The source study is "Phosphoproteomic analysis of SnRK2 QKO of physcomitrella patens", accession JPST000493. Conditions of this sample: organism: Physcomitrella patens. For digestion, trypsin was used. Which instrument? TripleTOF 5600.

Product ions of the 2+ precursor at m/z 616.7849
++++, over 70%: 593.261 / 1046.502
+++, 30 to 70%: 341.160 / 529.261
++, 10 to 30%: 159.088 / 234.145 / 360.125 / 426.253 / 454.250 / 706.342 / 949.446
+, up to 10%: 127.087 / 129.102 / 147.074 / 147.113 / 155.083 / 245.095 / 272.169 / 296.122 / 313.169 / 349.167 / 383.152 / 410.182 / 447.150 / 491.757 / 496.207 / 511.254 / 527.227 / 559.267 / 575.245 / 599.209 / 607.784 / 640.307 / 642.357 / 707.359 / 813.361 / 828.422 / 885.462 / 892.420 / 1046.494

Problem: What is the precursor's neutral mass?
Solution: Result 1231.555 Da; calc: (m/z − 1.00728) × 2.

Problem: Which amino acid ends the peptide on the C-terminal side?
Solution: K = lysine.

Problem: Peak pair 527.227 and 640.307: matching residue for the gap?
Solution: The residue matching the gap of 113.080 is leucine or isoleucine (L/I), residue mass 113.084.

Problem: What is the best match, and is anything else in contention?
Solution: DAPGWIPM(+15.99)DSK
Confidence: 99%

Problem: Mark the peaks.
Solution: 147.11 [y1]; 234.15 [y2]; 349.17 [y3]; 496.21 [y4]; 593.26 [y5]; 706.34 [y6]; 892.42 [y7]; 949.45 [y8]; 1046.49 [y9]; 559.27 [y10++]; 527.23 [b5]; 640.31 [b6]; 129.10 [y1-H2O]; 529.26 [y5-CH4SO]; 575.25 [y5-H2O]; 828.42 [y7-CH4SO]; 607.78 [prec-H2O++]; 127.09 [int(PG-CO)]; 155.08 [int(PG)]; 245.10 [int(PM(+15.99))]; 341.16 [int(PGW)]; 447.15 [int(PM(+15.99)DS)]

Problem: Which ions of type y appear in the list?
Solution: y1, y2, y3, y4, y5, y6, y7, y8, y9 and y10.

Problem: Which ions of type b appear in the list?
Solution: b5 and b6.